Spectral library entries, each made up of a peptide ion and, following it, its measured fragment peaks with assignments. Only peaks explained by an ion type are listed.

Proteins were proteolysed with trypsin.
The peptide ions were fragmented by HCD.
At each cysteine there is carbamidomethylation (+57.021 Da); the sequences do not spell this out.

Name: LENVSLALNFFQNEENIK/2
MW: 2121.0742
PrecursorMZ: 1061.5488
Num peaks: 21
147.113 17 y1
186.124 31 internal-NV-CO
214.120 17 internal-NV
215.140 21 a2
243.134 58 b2
244.093 24 internal-EN
357.177 100 b3
374.241 18 y3
503.286 27 y4
632.328 20 y5
727.399 19 b7
746.374 38 y6
857.398 19 y7-NH3
874.424 23 y7
1021.493 45 y8
1168.563 35 y9
1282.605 70 y10
1395.691 62 y11
1466.726 65 y12
1579.819 20 y13
1666.858 49 y14
Estimated confidence: firm

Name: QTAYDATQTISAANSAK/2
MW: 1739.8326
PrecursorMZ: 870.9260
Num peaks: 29
136.076 100 immonium Y
147.113 18 y1
202.119 17 a2
212.104 31 b2-H2O
213.088 17 b2-NH3
230.114 71 b2
279.097 19 internal-YD
283.141 30 b3-H2O
301.151 29 b3
305.182 22 y3
350.138 41 internal-AYD
419.227 23 y4
447.189 17 b4-NH3
490.262 35 y5
561.229 29 b5-H2O
561.303 27 y6
562.216 45 b5-NH3
648.332 83 y7
761.421 38 y8
861.915 46 precursor-H2O^2
862.456 88 y9
962.430 14 b9-H2O
973.497 21 y10-NH3
990.525 35 y10
1091.573 50 y11
1162.619 46 y12
1277.632 41 y13
1440.695 23 y14
1511.736 24 y15
Estimated confidence: firm

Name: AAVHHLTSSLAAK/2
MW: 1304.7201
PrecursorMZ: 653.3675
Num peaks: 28
110.072 100 immonium H
129.103 37 y1-H2O
130.087 27 y1-NH3
143.082 8 b2
147.113 47 y1
200.140 8 y2-H2O
218.150 41 y2
251.151 7 internal-HL
275.125 10 internal-HH
289.187 21 y3
351.215 21 a4
379.210 34 b4
443.731 22 b9-H2O^2
452.734 8 b9^2
464.267 20 y9^2
500.276 13 b10-H2O^2
516.269 22 b5
532.797 39 y10^2
544.796 12 b11^2
576.333 7 y6
629.353 24 b6
677.383 24 y7
790.467 35 y8
886.447 11 b9-H2O
927.523 49 y9
999.530 8 b10-H2O
1017.549 8 b10
1088.581 13 b11
Estimated confidence: firm

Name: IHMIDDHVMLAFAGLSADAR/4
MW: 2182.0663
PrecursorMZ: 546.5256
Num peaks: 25
158.093 7 y1-NH3
159.077 8 internal-SA
175.119 15 y1
229.130 7 y2-NH3
246.156 94 y2
251.150 32 b2
274.103 7 internal-SAD
361.185 24 y3
382.192 12 b3
431.698 39 b7^2
432.218 26 y4
481.232 53 b8^2
519.253 100 y5
603.295 41 b10^2
632.337 9 y6
638.813 47 b11^2
671.349 5 y7-H2O
689.358 29 y7
712.341 10 b12^2
725.331 9 b6
760.396 6 y8
862.388 13 b7
961.457 7 b8
1092.490 8 b9
1276.618 8 b11
Estimated confidence: firm

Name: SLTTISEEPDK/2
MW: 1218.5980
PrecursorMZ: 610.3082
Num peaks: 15
86.097 85 immonium L/I
102.055 16 immonium E
129.102 41 y1-H2O
130.087 30 y1-NH3
147.113 39 y1
173.129 100 a2
201.124 39 b2
215.139 12 internal-LT
217.082 9 internal-SE
359.193 45 y3
385.207 9 b4-H2O
704.309 31 y6
817.390 16 y7
918.436 12 y8
1019.490 24 y9
Estimated confidence: firm

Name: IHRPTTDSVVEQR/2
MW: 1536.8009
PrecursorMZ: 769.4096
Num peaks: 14
110.072 26 immonium H
112.087 15 immonium R-NH3
157.109 13 y1-H2O
175.119 62 y1
251.151 34 b2
303.178 96 y2
390.225 15 b3-NH3
407.252 50 b3
717.390 75 y6
821.425 48 b7
1106.599 19 b10
1131.566 100 y10
1207.646 13 a11
1235.641 45 b11
Estimated confidence: firm